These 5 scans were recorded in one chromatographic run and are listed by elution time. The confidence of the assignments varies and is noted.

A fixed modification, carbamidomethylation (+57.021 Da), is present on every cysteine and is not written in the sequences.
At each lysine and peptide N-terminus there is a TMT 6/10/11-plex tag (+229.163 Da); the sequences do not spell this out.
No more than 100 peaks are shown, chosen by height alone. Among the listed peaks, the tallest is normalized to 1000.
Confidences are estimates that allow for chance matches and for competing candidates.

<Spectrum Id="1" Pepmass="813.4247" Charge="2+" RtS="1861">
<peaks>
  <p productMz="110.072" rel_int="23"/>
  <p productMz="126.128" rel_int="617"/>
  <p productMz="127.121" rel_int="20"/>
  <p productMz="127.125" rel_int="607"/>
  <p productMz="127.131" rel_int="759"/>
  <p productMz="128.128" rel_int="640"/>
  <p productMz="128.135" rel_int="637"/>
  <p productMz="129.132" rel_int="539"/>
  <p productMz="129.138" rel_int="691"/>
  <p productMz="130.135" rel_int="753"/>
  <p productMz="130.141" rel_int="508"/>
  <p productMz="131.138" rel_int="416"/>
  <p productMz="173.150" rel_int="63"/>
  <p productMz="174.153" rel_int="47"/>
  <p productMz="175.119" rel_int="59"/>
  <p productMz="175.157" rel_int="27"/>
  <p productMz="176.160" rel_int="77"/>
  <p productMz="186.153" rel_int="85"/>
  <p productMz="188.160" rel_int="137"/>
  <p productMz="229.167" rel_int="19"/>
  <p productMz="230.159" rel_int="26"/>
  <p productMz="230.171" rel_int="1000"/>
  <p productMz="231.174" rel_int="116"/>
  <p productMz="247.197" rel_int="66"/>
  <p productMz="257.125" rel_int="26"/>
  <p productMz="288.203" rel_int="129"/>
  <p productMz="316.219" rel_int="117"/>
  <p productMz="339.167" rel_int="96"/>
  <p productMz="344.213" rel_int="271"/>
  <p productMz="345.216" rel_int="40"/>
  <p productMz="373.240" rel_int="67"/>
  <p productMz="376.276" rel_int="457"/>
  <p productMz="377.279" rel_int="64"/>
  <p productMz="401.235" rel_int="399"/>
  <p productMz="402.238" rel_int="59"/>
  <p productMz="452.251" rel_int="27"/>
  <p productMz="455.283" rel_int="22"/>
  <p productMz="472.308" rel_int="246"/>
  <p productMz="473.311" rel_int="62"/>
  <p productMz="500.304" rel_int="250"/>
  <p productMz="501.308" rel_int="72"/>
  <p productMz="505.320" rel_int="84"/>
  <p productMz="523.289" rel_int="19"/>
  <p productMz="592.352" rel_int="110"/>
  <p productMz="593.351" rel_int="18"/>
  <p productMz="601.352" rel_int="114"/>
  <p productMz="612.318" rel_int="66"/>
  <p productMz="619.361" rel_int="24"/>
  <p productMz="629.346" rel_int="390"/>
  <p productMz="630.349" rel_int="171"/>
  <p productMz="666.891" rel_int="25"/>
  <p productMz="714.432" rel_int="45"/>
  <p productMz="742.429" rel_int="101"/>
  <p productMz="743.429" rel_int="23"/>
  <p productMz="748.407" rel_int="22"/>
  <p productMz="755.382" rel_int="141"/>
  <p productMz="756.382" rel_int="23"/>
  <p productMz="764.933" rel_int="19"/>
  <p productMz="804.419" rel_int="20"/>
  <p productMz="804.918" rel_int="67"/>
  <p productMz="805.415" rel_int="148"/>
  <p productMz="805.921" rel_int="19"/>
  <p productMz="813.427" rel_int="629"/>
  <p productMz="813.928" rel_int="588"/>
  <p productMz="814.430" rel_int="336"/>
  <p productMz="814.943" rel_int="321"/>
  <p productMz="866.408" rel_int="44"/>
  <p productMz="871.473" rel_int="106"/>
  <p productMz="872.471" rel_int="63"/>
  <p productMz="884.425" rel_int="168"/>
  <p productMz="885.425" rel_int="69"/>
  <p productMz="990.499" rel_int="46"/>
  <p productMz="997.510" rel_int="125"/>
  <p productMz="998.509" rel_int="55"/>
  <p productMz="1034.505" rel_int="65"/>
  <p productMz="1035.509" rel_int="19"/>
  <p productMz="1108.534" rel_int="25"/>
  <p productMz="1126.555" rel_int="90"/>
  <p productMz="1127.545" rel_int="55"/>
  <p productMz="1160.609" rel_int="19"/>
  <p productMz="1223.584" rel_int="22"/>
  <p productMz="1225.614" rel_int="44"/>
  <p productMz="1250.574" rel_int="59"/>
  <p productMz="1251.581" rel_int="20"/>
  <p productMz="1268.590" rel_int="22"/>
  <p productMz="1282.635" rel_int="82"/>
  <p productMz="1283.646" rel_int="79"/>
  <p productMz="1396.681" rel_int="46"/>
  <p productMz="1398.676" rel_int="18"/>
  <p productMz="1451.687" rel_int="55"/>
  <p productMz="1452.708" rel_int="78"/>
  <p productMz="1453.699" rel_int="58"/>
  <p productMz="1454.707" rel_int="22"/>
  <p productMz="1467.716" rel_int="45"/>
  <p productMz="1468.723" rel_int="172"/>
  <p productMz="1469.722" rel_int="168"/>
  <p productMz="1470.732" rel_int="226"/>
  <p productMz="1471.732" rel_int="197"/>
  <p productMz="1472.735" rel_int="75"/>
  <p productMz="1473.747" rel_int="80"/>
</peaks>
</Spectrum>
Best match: NGVEIEM(diox)SEK
ID confidence: 90%
Could also be: none found
Matched intensity: 82% | Bonds covered: 9 of 9 | From protein: Titin (Ttn, A2ASS6) | Order not fixed by the main ion series: none
Labelled peaks: reporter (126.128) | reporter (127.121) | reporter (127.125) | reporter (127.131) | reporter (128.128) | reporter (128.135) | reporter (129.132) | reporter (129.138) | reporter (130.135) | reporter (130.141) | reporter (131.138) | cleaved tag (230.171) | cleaved tag M+1 (231.174) | a1+ (316.219) | b1+ (344.213) | b1+ M+1 (345.216) | a2+ (373.240) | y1+ (376.276) | y1+ M+1 (377.279) | b2+ (401.235) | b2+ M+1 (402.238) | a3+ (472.308) | a3+ M+1 (473.311) | b3+ (500.304) | b3+ M+1 (501.308) | y2+ (505.320) | y3+ (592.352) | y3+ M+1 (593.351) | a4+ (601.352) | b4-NH3+ (612.318) | b4+ (629.346) | b4+ M+1 (630.349) | a5+ (714.432) | b5+ (742.429) | b5+ M+1 (743.429) | y4+ (755.382) | y4+ M+1 (756.382) | parent-H2O++ (804.419) | parent-NH3++ (804.918) | parent++ (813.427) | parent++ M+1 (813.928) | parent++ M+2 (814.430) | y5-H2O+ (866.408) | b6+ (871.473) | b6+ M+1 (872.471) | y5+ (884.425) | y5+ M+1 (885.425) | y6+ (997.510) | y6+ M+1 (998.509) | b7+ (1034.505) | b7+ M+1 (1035.509) | y7-H2O+ (1108.534) | y7+ (1126.555) | y8+ (1225.614) | b9+ (1250.574) | b9+ M+1 (1251.581) | y9+ (1282.635) | y9+ M+1 (1283.646)

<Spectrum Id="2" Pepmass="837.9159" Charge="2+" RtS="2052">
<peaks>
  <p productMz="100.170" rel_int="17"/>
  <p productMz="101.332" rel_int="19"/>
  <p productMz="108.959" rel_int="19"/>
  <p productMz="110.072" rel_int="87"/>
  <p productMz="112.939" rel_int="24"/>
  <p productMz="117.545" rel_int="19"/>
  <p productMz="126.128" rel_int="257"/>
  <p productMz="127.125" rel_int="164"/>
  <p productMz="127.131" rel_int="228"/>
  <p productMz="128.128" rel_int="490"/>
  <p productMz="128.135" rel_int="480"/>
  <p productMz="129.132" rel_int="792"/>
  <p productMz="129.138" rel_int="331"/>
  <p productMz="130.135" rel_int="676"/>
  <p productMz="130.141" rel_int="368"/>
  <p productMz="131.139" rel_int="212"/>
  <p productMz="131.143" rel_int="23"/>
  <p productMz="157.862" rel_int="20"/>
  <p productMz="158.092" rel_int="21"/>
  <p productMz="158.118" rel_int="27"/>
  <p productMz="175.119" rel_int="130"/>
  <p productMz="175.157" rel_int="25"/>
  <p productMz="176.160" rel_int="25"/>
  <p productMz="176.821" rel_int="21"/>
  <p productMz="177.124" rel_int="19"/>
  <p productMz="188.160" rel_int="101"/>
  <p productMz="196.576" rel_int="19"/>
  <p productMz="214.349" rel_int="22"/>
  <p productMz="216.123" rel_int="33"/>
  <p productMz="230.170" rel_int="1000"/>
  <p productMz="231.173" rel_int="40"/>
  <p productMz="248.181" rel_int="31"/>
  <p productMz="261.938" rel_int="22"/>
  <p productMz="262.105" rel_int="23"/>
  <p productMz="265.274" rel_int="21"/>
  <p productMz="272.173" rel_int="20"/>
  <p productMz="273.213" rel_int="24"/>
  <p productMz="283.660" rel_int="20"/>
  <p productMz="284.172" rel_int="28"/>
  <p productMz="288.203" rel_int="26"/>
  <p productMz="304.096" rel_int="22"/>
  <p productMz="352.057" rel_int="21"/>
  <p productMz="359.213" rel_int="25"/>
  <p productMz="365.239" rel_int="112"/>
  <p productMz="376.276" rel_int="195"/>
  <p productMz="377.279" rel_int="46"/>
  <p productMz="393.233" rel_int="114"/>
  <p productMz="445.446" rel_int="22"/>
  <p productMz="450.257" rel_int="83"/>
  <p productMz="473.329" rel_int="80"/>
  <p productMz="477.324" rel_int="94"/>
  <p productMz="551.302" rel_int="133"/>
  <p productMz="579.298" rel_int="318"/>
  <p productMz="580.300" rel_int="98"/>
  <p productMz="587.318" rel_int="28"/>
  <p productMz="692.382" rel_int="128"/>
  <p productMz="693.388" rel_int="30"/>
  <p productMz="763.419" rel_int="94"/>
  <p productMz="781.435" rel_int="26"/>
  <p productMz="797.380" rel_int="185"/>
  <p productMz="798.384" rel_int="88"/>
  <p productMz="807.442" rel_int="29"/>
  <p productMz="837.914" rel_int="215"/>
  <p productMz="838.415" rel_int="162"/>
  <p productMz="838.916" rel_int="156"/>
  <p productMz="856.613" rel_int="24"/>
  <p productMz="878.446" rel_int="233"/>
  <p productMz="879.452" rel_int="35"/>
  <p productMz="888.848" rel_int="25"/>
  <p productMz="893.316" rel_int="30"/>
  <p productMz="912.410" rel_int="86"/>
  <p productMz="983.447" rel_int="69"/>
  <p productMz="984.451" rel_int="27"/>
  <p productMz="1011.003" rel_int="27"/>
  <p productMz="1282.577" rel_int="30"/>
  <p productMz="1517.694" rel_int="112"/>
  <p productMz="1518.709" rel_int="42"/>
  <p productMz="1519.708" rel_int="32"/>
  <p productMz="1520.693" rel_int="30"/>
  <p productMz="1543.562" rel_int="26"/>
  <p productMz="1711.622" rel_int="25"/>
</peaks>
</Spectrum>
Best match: YGELADCCTK
ID confidence: 99%
Could also be: none found
Matched intensity: 84% | Bonds covered: 8 of 9 | From protein: Albumin (Alb, P07724) | Order not fixed by the main ion series: none
Labelled peaks: reporter (126.128) | reporter (127.125) | reporter (127.131) | reporter (128.128) | reporter (128.135) | reporter (129.132) | reporter (129.138) | reporter (130.135) | reporter (130.141) | reporter (131.139) | reporter (131.143) | cleaved tag (230.170) | cleaved tag M+1 (231.173) | a1+ (365.239) | y1+ (376.276) | y1+ M+1 (377.279) | b1+ (393.233) | b2+ (450.257) | y2+ (477.324) | a3+ (551.302) | b3+ (579.298) | b3+ M+1 (580.300) | b4+ (692.382) | b4+ M+1 (693.388) | b5+ (763.419) | y4+ (797.380) | y4+ M+1 (798.384) | parent++ (837.914) | parent++ M+1 (838.415) | parent++ M+2 (838.916) | b6+ (878.446) | b6+ M+1 (879.452) | y5+ (912.410) | y6+ (983.447) | y6+ M+1 (984.451)

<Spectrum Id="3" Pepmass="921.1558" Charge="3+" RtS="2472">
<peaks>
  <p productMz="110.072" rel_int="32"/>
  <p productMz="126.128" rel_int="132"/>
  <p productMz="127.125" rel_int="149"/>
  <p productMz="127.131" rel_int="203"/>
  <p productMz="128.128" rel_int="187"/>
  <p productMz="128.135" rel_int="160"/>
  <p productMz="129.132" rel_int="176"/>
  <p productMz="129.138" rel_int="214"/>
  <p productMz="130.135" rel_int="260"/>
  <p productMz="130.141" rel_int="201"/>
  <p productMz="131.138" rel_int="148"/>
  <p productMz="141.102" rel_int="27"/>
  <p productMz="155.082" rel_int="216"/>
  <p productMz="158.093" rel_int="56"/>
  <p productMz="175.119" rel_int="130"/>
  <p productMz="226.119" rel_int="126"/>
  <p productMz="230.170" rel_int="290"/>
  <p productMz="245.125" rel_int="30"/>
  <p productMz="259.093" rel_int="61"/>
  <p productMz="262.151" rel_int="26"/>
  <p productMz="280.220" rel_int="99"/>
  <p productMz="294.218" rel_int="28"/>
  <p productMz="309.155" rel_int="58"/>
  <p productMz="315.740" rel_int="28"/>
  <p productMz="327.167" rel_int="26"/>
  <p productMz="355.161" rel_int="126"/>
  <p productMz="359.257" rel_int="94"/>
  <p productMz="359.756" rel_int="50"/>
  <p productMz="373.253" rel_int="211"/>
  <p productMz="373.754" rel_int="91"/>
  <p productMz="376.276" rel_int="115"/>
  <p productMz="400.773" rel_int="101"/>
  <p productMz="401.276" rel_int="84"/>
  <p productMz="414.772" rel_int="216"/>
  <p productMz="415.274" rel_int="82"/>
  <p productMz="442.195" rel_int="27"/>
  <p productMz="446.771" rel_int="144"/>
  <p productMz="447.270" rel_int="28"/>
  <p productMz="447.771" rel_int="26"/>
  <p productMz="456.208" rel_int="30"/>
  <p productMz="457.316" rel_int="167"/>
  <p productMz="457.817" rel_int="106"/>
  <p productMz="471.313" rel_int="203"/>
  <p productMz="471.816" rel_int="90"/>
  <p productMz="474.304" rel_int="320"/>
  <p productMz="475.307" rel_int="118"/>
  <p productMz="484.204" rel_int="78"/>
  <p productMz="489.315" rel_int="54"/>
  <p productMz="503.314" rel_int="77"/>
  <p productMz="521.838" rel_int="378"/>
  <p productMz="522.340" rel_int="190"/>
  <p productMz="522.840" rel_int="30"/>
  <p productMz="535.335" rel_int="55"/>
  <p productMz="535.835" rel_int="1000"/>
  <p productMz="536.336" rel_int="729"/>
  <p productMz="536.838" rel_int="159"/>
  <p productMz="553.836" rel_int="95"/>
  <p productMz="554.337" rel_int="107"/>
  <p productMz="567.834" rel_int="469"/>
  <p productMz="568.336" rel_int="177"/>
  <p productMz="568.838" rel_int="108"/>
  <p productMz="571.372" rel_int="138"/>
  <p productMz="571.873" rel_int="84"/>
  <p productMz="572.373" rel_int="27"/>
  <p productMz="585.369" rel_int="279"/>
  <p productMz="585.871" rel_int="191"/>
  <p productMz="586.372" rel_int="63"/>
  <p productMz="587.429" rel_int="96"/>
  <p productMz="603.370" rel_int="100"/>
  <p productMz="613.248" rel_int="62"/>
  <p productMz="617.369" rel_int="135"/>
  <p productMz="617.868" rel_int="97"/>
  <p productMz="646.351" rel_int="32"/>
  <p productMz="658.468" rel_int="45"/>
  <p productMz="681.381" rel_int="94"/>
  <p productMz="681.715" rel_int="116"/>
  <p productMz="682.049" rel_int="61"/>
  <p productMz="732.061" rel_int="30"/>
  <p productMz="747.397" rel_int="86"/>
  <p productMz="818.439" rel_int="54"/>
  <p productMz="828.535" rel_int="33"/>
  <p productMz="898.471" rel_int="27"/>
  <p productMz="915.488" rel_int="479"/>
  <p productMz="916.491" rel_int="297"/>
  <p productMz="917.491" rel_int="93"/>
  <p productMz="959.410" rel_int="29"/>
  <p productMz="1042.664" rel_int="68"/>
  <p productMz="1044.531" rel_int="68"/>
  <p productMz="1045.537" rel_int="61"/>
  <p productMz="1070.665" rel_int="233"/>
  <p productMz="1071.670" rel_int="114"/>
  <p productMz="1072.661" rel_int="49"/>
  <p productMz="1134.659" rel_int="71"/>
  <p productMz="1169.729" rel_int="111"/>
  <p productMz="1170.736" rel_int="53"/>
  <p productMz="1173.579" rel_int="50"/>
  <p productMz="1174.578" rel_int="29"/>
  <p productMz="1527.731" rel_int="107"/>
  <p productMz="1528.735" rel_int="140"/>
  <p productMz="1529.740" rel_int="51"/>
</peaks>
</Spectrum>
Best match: KASM(ox)LEVPGAEEEPATGDLVSR isolated at M+1
ID confidence: 99%
Could also be: none found
Matched intensity: 55% | Bonds covered: 16 of 21 | From protein: Alpha-protein kinase 3 (Alpk3, Q924C5) | Order not fixed by the main ion series: P8-E11, G17-D18, L19-V20
Labelled peaks: reporter (126.128) | reporter (127.125) | reporter (127.131) | reporter (128.128) | reporter (128.135) | reporter (129.132) | reporter (129.138) | reporter (130.135) | reporter (130.141) | reporter (131.138) | y1-NH3+ (158.093) | y1+ (175.119) | internal PGA (226.119) | cleaved tag (230.170) | y2-NH3+ (245.125) | y2+ (262.151) | b1++ (294.218) | internal PATG (327.167) | internal PGAE (355.161) | b3++ (373.253) | b3++ M+1 (373.754) | internal PATGD (442.195) | b4++ (446.771) | b4++ M+1 (447.270) | b4++ M+2 (447.771) | y4+ (474.304) | y4+ M+1 (475.307) | internal PGAEE (484.204) | b5++ (503.314) | b6++ (567.834) | b6++ M+1 (568.336) | b6++ M+2 (568.838) | b1+ (587.429) | internal PGAEEE (613.248) | b7++ (617.369) | b7++ M+1 (617.868) | y6+ (646.351) | b2+ (658.468) | y7+ (747.397) | y8+ (818.439) | b4-CH4SO+ (828.535) | y9-NH3+ (898.471) | y9+ (915.488) | y9+ M+1 (916.491) | y9+ M+2 (917.491) | y10+ (1044.531) | y10+ M+1 (1045.537) | b6-CH4SO+ (1070.665) | b6-CH4SO+ M+1 (1071.670) | b6+ (1134.659) | b7-CH4SO+ (1169.729) | b7-CH4SO+ M+1 (1170.736) | y11+ (1173.579) | y11+ M+1 (1174.578) | y15+ (1527.731) | y15+ M+1 (1528.735) | y15+ M+2 (1529.740)

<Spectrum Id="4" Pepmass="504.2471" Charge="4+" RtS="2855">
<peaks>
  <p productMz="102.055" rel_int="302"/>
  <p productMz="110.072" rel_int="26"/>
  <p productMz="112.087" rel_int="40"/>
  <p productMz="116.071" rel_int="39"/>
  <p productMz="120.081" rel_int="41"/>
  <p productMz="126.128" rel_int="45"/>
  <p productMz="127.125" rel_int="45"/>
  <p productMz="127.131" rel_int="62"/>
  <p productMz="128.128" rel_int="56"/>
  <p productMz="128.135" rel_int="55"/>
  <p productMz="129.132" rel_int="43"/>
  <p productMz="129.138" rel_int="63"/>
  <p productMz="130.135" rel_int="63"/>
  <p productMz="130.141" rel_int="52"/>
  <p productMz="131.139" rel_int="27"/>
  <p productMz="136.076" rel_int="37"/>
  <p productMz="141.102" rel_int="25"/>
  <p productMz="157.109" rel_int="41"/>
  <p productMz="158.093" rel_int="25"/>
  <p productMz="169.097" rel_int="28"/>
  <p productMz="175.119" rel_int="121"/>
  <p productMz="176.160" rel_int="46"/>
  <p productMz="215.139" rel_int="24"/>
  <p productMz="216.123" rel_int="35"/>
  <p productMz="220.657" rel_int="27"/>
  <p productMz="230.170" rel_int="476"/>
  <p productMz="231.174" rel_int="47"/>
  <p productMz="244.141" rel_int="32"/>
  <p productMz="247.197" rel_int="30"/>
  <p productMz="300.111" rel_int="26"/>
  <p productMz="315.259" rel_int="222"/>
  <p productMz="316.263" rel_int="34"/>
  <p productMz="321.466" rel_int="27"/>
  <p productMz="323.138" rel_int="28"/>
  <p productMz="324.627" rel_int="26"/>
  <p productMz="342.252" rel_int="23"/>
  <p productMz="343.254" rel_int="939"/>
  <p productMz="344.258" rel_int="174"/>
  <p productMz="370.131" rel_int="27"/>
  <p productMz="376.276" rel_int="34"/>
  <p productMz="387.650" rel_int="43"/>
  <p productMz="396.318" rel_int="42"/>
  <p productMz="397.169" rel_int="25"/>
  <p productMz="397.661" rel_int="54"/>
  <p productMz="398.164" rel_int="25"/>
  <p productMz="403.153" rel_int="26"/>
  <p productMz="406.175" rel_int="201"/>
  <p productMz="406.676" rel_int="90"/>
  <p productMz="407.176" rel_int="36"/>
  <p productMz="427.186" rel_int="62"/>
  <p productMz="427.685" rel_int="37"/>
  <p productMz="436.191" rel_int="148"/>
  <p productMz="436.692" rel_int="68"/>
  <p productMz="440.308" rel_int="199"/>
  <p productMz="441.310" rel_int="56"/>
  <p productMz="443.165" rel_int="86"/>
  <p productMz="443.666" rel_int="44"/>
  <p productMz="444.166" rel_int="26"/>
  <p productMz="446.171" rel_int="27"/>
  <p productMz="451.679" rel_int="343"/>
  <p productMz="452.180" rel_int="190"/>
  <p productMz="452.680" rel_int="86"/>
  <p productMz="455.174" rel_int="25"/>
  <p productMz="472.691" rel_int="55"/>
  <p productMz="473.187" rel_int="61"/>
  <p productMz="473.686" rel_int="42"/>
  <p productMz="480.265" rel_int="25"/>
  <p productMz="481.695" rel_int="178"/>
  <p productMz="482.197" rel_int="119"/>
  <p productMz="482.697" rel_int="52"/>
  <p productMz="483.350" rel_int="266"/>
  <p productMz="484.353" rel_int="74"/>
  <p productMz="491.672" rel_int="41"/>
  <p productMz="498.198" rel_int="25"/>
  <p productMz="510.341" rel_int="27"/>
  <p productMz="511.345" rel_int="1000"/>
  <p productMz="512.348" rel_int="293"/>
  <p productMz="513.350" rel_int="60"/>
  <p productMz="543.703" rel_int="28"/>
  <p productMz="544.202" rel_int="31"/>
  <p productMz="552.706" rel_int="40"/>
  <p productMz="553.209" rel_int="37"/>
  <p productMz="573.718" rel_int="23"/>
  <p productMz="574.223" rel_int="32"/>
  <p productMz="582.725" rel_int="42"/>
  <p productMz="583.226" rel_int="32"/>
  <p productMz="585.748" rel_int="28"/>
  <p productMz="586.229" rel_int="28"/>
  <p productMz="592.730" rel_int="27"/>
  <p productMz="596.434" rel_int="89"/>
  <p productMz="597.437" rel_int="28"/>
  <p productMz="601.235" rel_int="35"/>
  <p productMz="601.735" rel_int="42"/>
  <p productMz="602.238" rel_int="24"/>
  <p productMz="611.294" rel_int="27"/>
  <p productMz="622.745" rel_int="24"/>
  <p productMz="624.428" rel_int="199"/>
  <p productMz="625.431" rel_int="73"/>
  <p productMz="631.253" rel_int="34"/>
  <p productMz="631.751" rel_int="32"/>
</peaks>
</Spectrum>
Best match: no reliable match

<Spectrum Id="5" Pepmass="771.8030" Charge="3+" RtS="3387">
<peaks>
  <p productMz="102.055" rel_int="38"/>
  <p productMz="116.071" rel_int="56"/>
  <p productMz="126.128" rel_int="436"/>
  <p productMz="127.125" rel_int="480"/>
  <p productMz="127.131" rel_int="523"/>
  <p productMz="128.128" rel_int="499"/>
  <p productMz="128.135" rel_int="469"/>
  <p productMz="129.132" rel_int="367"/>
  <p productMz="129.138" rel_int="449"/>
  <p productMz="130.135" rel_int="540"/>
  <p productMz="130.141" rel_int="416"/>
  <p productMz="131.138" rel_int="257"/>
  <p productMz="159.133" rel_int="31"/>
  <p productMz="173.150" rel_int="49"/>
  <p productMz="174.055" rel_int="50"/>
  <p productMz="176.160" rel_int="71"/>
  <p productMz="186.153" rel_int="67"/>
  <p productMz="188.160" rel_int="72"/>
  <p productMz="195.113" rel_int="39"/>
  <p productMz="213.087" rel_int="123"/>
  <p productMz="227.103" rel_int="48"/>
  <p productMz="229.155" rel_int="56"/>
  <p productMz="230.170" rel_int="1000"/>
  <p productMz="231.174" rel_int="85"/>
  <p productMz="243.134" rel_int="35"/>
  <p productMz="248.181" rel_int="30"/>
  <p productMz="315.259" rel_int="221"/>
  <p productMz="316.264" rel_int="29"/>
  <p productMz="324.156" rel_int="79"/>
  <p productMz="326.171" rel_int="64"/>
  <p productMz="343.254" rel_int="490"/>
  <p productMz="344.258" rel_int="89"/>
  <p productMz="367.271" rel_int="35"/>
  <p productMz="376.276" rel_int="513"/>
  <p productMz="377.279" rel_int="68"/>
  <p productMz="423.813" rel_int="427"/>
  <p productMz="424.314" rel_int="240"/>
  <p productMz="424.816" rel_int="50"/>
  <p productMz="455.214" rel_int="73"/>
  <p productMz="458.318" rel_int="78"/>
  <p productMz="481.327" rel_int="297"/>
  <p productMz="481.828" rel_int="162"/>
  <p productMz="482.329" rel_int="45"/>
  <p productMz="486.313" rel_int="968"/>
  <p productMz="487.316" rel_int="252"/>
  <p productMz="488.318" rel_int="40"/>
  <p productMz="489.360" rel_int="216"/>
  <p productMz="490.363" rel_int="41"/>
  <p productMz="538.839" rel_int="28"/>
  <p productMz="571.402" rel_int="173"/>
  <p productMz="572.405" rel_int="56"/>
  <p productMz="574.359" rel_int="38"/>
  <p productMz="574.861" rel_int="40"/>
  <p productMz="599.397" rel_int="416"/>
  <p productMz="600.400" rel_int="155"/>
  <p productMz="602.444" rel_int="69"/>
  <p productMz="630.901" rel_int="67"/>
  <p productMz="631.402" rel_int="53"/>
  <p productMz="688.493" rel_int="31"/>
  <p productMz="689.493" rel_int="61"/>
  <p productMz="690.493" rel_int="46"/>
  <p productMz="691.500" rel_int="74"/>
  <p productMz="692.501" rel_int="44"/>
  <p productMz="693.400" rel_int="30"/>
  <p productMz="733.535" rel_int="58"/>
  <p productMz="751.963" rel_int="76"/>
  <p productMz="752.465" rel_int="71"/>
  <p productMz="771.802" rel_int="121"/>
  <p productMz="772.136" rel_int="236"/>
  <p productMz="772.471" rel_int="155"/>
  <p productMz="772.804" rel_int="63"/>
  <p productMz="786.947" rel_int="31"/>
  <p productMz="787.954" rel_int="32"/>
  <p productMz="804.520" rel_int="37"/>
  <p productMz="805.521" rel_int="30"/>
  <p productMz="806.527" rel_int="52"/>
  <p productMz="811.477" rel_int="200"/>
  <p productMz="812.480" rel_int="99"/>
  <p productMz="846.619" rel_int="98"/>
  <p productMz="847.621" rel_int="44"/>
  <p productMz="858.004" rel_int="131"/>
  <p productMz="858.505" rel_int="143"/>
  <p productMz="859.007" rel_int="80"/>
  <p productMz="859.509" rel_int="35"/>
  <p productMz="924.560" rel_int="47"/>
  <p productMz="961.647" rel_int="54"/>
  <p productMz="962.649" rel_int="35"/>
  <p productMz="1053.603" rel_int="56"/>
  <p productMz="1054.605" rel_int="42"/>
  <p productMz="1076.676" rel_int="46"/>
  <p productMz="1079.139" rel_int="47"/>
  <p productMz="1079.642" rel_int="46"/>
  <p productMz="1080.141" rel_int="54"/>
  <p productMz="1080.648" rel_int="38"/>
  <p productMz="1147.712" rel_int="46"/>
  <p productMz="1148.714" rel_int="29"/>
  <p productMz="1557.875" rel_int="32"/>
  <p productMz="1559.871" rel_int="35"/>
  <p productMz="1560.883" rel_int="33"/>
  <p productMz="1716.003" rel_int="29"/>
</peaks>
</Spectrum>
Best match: LE(me)IPDLELADDLKK
ID confidence: 90%
Could also be: none found
Matched intensity: 88% | Bonds covered: 12 of 13 | From protein: Titin (Ttn, A2ASS6) | Order not fixed by the main ion series: P4-D5
Labelled peaks: immonium E (102.055) | reporter (126.128) | reporter (127.125) | reporter (127.131) | reporter (128.128) | reporter (128.135) | reporter (129.132) | reporter (129.138) | reporter (130.135) | reporter (130.141) | reporter (131.138) | internal PD (213.087) | cleaved tag (230.170) | cleaved tag M+1 (231.174) | internal LE (243.134) | a1+ (315.259) | a1+ M+1 (316.264) | internal IPD (326.171) | b1+ (343.254) | b1+ M+1 (344.258) | y2++ (367.271) | y1+ (376.276) | y1+ M+1 (377.279) | y3++ (423.813) | y3++ M+1 (424.314) | y3++ M+2 (424.816) | internal PDLE (455.214) | a2+ (458.318) | y4++ (481.327) | y4++ M+1 (481.828) | y4++ M+2 (482.329) | b2+ (486.313) | b2+ M+1 (487.316) | b2+ M+2 (488.318) | y5++ (538.839) | a3+ (571.402) | a3+ M+1 (572.405) | y6++ (574.359) | y6++ M+1 (574.861) | b3+ (599.397) | b3+ M+1 (600.400) | y7++ (630.901) | y7++ M+1 (631.402) | y2+ (733.535) | y9++ (751.963) | y9++ M+1 (752.465) | parent+++ (771.802) | parent+++ M+1 (772.136) | parent+++ M+2 (772.471) | parent+++ M+3 (772.804) | b5+ (811.477) | b5+ M+1 (812.480) | y3+ (846.619) | y3+ M+1 (847.621) | y11++ (858.004) | y11++ M+1 (858.505) | y11++ M+2 (859.007) | y11++ M+3 (859.509) | b6+ (924.560) | y4+ (961.647) | y4+ M+1 (962.649) | b7+ (1053.603) | b7+ M+1 (1054.605) | y5+ (1076.676) | y6+ (1147.712) | y6+ M+1 (1148.714)

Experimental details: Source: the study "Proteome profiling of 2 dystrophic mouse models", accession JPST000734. The sample was obtained from Mus musculus. Sample details: strain: C57BL/6 background; material: tibialis anterior muscle; health: mixed: healthy and Duchenne muscular dystrophy models; time: 80 weeks of age; multiplexed genotypes: wild type, mdx, mdx52 (3 mice each); fraction: IEF fraction 37. Enzymatic digestion was performed using trypsin. MS/MS on Q Exactive, fragmentation by HCD.